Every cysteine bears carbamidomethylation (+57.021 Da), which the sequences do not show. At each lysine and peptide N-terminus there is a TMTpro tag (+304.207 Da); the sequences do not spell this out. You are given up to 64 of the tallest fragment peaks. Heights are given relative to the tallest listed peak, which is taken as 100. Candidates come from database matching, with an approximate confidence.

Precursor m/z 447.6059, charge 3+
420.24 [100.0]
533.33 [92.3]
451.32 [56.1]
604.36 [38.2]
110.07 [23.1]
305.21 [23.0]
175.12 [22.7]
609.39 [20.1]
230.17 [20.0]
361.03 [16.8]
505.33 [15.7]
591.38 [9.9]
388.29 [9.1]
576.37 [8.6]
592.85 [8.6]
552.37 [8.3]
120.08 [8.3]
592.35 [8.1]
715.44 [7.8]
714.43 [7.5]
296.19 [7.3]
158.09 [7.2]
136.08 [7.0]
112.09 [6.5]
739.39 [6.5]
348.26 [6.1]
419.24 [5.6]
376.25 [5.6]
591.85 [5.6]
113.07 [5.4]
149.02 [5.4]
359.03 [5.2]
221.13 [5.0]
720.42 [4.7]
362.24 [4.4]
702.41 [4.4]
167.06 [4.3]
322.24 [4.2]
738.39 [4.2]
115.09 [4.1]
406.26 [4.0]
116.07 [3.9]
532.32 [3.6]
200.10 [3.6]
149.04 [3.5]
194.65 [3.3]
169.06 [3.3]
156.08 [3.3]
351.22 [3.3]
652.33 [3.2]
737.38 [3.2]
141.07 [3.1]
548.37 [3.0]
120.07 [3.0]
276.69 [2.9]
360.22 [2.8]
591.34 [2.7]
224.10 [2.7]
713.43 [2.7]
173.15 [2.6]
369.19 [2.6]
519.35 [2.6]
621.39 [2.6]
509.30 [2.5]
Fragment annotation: {"int. AQ": 200.10, "y2^2": 276.69, "y3-H2O^2": 296.19, "intact tag": 305.21, "y4-H2O^2": 360.22, "b1": 420.24, "y1": 451.32, "a2": 505.33, "b2": 533.33, "y2": 552.37, "a3": 576.37, "y3-H2O": 591.38, "b3": 604.36, "y3": 609.39, "y4-NH3": 720.42}
ID: DLAQGTK, probability 60%; or DIAQGTK, probability 40%
I/L variants: identical fragment masses.
Measured neutral mass: 1339.796 Da

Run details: Taxonomy: Homo sapiens. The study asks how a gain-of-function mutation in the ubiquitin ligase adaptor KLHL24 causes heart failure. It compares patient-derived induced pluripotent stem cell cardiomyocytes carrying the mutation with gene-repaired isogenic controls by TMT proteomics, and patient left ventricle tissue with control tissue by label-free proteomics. The protein sample was treated with trypsin for digestion. Acquisition details: instrument Orbitrap Exploris 480, fragmentation HCD.